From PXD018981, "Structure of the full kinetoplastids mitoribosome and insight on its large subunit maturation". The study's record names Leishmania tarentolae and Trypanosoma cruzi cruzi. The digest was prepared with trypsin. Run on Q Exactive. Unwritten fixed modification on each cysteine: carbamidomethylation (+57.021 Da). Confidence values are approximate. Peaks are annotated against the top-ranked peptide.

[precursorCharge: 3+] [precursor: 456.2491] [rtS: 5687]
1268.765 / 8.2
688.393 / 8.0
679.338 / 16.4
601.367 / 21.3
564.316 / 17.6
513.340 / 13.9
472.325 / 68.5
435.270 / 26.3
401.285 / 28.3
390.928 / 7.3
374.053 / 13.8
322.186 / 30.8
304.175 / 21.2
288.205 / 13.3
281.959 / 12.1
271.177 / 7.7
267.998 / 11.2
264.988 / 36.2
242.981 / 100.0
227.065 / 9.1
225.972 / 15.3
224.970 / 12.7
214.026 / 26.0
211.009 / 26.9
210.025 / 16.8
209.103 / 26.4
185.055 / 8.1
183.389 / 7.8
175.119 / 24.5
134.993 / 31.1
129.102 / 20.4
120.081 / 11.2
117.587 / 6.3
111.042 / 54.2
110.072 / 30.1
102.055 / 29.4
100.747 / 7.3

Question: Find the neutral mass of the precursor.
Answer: Using (m/z − 1.00728) × 3, the mass is 1365.725 Da.

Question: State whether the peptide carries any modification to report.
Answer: Modifications to report: none.

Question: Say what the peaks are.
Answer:
| m/z | ion |
|---|---|
| 102.055 | imm. E |
| 110.072 | imm. H |
| 175.119 | y1 |
| 209.103 | b2 |
| 271.177 | y2-NH3 |
| 288.205 | y2 |
| 304.175 | b3-H2O |
| 322.186 | b3 |
| 401.285 | y3 |
| 435.270 | b4 |
| 472.325 | y4 |
| 564.316 | b5 |
| 601.367 | y5 |
| 679.338 | b6 |
| 688.393 | y6 |

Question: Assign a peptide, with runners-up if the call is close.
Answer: HALLEDSEALIR
Assignment confidence: 99%

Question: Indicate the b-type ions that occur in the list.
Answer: b2, b3, b4, b5 and b6.

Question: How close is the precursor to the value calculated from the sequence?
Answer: With a calculated m/z of 456.2490, the error comes to +0.2 ppm.